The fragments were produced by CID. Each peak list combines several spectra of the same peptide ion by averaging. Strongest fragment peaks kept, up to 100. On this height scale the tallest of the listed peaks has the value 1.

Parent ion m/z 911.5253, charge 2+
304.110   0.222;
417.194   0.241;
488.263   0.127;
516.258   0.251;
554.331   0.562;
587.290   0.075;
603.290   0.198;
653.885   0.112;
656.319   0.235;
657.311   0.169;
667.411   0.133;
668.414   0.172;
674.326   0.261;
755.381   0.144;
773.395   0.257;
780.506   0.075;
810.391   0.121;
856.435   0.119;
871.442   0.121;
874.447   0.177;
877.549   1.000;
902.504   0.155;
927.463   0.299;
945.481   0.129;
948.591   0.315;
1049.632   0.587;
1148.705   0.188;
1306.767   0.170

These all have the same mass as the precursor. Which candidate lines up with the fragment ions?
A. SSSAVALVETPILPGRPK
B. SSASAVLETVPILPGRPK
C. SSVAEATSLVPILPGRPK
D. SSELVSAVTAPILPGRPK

Candidate D: SSELVSAVTAPILPGRPK. Ion matches (b and y): 5 for A, 5 for B, 5 for C and 17 for D.

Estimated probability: 99%
Annotation: 304.110 is b3 | 417.194 is b4 | 488.263 is a5 | 516.258 is b5 | 554.331 is y5 | 603.290 is b6 | 653.885 is y13^2+ | 656.319 is b7-H2O | 657.311 is b7-H2O M+1 | 667.411 is y6 | 674.326 is b7 | 755.381 is b8-H2O | 773.395 is b8 | 780.506 is y7 | 856.435 is b9-H2O | 874.447 is b9 | 877.549 is y8 | 902.504 is p-H2O^2+ | 927.463 is b10-H2O | 945.481 is b10 | 948.591 is y9 | 1049.632 is y10 | 1148.705 is y11 | 1306.767 is y13